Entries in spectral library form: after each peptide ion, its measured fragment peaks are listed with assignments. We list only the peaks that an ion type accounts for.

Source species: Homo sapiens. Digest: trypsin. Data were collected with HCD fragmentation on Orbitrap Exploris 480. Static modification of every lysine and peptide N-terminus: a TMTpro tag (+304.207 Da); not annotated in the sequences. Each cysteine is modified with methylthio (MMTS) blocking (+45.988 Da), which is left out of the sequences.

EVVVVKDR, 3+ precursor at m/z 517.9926
112.087	11	imm. R-NH3
157.109	5	y1-H2O
158.093	21	y1-NH3
175.119	100	y1
305.215	15	whole tag
406.262	4	a1
434.257	20	b1
452.283	7	y5-NH3 2+
533.325	11	b2
632.394	12	b3
731.461	6	b4
920.586	4	y5
P(correct): 95%